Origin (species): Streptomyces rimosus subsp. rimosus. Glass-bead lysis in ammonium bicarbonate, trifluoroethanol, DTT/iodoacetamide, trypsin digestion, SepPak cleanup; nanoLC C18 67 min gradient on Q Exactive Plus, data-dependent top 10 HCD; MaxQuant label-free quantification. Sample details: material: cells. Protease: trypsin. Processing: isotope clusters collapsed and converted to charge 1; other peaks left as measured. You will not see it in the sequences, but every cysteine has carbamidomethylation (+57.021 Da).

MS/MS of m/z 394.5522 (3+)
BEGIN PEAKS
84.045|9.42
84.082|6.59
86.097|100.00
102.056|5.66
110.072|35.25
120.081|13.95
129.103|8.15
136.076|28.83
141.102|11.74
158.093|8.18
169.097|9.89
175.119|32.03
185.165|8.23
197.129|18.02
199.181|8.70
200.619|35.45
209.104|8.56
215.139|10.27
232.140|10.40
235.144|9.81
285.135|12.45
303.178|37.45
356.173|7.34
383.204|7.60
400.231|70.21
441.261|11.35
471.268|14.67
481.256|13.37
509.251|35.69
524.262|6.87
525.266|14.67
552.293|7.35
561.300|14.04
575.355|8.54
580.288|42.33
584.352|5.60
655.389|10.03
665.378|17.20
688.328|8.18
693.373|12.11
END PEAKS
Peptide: ELFHAIAPAGR
Posterior probability: 0.99
Mods: none
Elemental formula: C54H84N16O14
Theoretical neutral mass: 1180.6353 Da
Backbone bonds with an ion: 7 of 10
Protein: glycogen phosphorylase (malP, A0ABY3YXX4)
Location: 37-47
Order taken from the database: E1-H4
Peaks accounted for: 84.045 is E-H2O immonium, 86.097 is L/I immonium, 102.056 is a1, 110.072 is H immonium, 120.081 is F immonium, 141.102 is int(AP-CO), 158.093 is y1-NH3, 169.097 is int(AP), 175.119 is y1, 200.619 is y4(2+), 209.104 is int(HA), 215.139 is a2, 232.140 is y2, 285.135 is int(FH), 303.178 is y3, 356.173 is int(FHA), 383.204 is y4-NH3, 400.231 is y4, 471.268 is y5, 509.251 is b4-H2O, 580.288 is b5-H2O, 584.352 is y6, 655.389 is y7, 693.373 is b6-H2O